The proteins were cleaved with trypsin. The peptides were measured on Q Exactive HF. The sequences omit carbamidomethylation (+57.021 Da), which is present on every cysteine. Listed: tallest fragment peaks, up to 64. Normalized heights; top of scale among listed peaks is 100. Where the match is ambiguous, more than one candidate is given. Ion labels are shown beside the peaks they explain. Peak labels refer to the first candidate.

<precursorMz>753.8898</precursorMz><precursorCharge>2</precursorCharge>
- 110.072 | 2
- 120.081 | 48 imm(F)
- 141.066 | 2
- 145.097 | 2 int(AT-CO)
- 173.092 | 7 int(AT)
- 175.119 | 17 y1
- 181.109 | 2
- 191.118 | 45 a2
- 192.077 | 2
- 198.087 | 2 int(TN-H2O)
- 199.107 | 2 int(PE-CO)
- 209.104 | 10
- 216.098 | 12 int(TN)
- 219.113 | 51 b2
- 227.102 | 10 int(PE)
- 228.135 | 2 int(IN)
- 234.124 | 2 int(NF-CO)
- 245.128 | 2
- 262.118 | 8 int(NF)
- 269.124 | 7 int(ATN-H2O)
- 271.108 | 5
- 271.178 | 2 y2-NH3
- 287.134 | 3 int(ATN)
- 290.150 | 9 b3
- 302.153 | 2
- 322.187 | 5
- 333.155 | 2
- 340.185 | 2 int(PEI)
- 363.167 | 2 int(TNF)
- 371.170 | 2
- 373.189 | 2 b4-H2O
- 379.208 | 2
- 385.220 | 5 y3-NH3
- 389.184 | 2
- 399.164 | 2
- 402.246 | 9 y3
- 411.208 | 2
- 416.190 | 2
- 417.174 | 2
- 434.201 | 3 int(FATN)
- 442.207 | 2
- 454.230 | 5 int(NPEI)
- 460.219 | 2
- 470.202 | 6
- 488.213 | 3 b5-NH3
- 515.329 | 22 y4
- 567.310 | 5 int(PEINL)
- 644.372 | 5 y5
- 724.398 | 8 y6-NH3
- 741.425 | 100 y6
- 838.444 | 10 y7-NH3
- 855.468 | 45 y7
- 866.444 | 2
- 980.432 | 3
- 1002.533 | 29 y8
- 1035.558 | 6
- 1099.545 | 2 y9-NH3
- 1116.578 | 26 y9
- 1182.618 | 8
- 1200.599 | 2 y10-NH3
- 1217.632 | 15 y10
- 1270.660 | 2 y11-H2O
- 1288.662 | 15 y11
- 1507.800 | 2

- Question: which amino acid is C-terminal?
  R, that is, arginine.

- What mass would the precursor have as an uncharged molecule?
  Neutral mass: 1505.765 Da; formula: (m/z − 1.00728) × 2.

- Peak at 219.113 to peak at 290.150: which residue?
  The gap equals 71.037 and corresponds to alanine (A), which has a residue mass of 71.037.

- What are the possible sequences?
  1. AFATNFNPEINLR, 0.99

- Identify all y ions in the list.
  y1, y3, y4, y5, y6, y7, y8, y9, y10 and y11.